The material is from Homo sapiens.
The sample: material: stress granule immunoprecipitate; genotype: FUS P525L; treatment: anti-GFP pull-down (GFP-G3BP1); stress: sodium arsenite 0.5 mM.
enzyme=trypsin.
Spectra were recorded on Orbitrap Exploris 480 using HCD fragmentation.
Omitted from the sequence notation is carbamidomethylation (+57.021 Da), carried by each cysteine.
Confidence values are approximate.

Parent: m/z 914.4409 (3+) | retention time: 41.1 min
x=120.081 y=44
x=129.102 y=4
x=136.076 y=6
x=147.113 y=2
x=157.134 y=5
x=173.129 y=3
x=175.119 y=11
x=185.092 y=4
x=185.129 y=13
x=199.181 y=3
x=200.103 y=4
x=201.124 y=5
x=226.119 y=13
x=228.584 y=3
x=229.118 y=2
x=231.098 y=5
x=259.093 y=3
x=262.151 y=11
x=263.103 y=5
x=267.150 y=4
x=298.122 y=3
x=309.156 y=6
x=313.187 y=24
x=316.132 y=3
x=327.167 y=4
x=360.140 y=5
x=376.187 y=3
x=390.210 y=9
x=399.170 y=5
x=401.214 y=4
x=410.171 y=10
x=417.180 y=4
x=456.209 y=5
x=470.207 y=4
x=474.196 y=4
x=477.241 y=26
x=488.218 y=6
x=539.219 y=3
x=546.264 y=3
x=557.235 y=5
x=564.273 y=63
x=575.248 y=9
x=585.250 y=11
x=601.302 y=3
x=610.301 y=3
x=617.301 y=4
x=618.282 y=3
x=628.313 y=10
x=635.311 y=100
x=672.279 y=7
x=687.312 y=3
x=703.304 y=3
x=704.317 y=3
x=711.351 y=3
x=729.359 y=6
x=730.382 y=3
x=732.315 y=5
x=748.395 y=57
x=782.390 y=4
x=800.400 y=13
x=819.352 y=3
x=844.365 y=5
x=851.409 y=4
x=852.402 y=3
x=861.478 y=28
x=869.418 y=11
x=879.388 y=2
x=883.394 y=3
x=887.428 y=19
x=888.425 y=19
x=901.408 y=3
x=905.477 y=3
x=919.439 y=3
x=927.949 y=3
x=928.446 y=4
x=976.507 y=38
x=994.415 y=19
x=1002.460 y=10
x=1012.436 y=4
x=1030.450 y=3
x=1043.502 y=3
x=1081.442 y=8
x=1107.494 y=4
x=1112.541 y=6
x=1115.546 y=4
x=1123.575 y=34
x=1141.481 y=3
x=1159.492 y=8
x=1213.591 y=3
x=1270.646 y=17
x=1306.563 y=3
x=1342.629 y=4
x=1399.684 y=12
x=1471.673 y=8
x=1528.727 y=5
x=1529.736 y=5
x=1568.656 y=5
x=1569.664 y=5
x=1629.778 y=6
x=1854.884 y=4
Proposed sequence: IAQPSMTASPQTEEFFDLIASSQSR [very strong, 99%]
Modified residues: none; Formula: C118H185N31O42S; Matched intensity: 82%; Bonds covered: 20 of 24; Protein: G-protein-signaling modulator 1 (GPSM1, Q86YR5); Residues: 537-561; Taxon: Homo sapiens; Neutral mass: 2740.301 Da; Residues the ladder does not order: I1-A2, P4-M6, P10-Q11
Fragment assignments: 120.081 (Imm-F); 157.134 (a2); 175.119 (y1); 185.092 (internal-PS); 185.129 (b2); 200.103 (internal-AQ); 201.124 (internal-DL-CO); 226.119 (internal-QP); 229.118 (internal-DL); 231.098 (internal-TE); 259.093 (internal-EE); 262.151 (y2); 263.103 (internal-FD); 298.122 (internal-PSM-H2O); 309.156 (y6-H2O++); 313.187 (b3); 316.132 (internal-PSM); 327.167 (internal-PQT); 360.140 (internal-TEE); 376.187 (internal-FDL); 390.210 (y3); 410.171 (internal-FFD); 417.180 (internal-PSMT); 456.209 (internal-PQTE); 477.241 (y4); 488.218 (internal-PSMTA); 546.264 (y5-H2O); 564.273 (y5); 575.248 (internal-PSMTAS); 585.250 (internal-PQTEE); 610.301 (b6-H2O); 617.301 (y6-H2O); 618.282 (y6-NH3); 628.313 (b6); 635.311 (y6); 711.351 (b7-H2O); 729.359 (b7); 730.382 (y7-H2O); 732.315 (internal-PQTEEF); 748.395 (y7); 782.390 (b8-H2O); 800.400 (b8); 861.478 (y8); 869.418 (b9-H2O); 887.428 (b9); 888.425 (b9 iso1); 919.439 (y16-NH3++); 927.949 (y16++); 928.446 (y16++ iso1); 976.507 (y9); 1112.541 (b11); 1123.575 (y10); 1213.591 (b12); 1270.646 (y11); 1342.629 (b13); 1399.684 (y12); 1471.673 (b14); 1528.727 (y13); 1529.736 (y13 iso1); 1629.778 (y14); 1854.884 (y16)